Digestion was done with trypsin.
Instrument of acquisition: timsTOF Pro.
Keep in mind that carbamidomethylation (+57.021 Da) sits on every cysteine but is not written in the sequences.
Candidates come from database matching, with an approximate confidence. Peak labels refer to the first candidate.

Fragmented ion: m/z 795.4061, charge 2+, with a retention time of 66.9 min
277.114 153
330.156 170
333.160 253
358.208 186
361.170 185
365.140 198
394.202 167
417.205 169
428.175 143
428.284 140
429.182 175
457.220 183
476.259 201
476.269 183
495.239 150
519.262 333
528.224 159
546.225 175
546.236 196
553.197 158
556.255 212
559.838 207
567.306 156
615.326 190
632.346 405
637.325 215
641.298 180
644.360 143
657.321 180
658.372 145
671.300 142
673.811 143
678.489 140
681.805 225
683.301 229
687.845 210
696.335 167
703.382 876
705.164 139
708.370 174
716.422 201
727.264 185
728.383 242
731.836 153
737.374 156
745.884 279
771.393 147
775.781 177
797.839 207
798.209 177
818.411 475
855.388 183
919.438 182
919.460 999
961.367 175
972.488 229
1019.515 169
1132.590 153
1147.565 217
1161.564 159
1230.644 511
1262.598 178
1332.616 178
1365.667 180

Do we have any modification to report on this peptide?
No, nothing to report.

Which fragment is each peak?
ion	m/z
y4	519.262
y5-17	615.326
y5	632.346
y12-17^2	673.811
y6	703.382
y7	818.411
y8	919.460
y10	1147.565
y11	1262.598

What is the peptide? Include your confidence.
{"LITDDLTDAIICAR": "confident, 99%"}

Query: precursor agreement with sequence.
Taking 795.4138 as the calculated m/z, the error equals -9.7 ppm.

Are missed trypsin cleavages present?
Count: 0.

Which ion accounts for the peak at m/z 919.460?
The ion observed at m/z 919.460 is y8. It represents the last 8 residues (TDAIICAR), charge 1+.

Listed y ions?
y4, y5, y6, y7, y8, y10 and y11.